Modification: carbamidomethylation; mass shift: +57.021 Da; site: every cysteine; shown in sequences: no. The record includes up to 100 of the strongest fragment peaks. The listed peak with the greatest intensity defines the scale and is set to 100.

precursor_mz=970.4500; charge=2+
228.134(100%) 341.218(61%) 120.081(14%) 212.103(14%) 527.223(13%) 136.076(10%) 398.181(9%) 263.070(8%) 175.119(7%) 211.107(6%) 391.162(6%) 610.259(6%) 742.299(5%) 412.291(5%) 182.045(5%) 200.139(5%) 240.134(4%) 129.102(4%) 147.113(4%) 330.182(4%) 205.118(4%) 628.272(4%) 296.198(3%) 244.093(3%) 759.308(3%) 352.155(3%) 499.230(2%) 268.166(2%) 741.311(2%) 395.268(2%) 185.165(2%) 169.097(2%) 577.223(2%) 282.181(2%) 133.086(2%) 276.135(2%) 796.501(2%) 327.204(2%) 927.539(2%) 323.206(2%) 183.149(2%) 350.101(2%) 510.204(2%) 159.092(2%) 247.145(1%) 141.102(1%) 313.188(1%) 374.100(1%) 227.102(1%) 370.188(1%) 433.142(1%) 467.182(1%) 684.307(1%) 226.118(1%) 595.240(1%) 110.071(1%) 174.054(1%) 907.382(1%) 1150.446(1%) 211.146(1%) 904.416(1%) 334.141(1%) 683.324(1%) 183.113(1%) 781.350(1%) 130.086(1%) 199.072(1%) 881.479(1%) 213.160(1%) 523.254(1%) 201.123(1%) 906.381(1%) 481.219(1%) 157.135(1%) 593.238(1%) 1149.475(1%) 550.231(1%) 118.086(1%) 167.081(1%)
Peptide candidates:
1. LNLVPNWETMFQDM[Oxidation]SV	99%
Modified residues: oxidation on M14
Calculated mass: 1938.8856 Da
Mass error: -0.1 ppm
Share of listed intensity explained: 71%
Measured neutral mass: 1938.885 Da
Stretches of unproven order: L1-N2, V4-M10
Identified fragments: b2 = 228.134, b3 = 341.218, Imm-F = 120.081, int. PN = 212.103, int. PNWE = 527.223, int. PNW = 398.181, int. DM[Oxidation] = 263.070, b2-NH3 = 211.107, int. FQD = 391.162, y6 = 742.299, a2 = 200.139, y2 = 205.118, int. PNWET = 628.272, int. QD = 244.093, int. PNWETM = 759.308, y3 = 352.155, int. LV-CO = 185.165, y5-H2O = 577.223, int. FQ = 276.135, int. NLV = 327.204, b3-H2O = 323.206, int. DM[Oxidation]S = 350.101, Imm-W = 159.092, y4 = 467.182, y5 = 595.240, y3-H2O = 334.141, int. LV = 213.160, y1 = 118.086

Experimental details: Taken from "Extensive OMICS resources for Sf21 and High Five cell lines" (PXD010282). The study covers Spodoptera frugiperda and Trichoplusia ni. Experimental condition: strain: Sf21; material: cells; extract: tryptic peptides, high pH reversed-phase prefractionated; method: MaxQuant Andromeda peak list, HCD FTMS. Protein cleavage by trypsin. Note that fragments of known charge are reported as if singly charged.